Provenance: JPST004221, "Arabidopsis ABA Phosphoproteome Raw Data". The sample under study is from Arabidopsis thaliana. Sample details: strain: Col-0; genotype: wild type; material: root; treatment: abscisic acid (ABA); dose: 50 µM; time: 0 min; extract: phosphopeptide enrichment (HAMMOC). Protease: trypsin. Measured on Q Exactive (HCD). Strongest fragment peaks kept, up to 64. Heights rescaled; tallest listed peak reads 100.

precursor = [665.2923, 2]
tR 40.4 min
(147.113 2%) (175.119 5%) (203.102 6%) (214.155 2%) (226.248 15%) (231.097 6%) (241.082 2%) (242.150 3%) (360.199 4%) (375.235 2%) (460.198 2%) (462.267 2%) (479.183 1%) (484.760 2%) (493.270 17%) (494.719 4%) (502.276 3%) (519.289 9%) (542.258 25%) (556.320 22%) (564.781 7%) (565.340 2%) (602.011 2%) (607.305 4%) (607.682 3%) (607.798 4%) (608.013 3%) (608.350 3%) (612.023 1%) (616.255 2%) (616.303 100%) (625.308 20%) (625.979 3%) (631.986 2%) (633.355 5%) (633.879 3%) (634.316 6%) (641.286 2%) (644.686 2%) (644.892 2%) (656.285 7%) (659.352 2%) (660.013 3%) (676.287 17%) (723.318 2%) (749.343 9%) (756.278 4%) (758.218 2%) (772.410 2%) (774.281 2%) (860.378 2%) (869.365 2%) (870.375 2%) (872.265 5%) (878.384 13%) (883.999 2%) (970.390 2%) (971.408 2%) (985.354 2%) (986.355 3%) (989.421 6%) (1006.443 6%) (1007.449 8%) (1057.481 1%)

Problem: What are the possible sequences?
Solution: MDGRFS(ph)PVGAGR
Chance of being right: 0.99

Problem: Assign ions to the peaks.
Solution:
  175.119 y1
  360.199 y4
  460.198 b4
  493.270 y10-H3PO4^2
  542.258 y10^2
  556.320 y6
  616.303 precursor-H3PO4^2
  656.285 precursor-H2O^2
  676.287 b6-H3PO4
  723.318 y7
  772.410 y8-H3PO4
  970.390 b8
  1057.481 b11-H3PO4

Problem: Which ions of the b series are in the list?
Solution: b4 and b8.

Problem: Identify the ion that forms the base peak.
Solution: The peak at m/z 616.303 is precursor-H3PO4^2: the whole peptide after loss of phosphoric acid.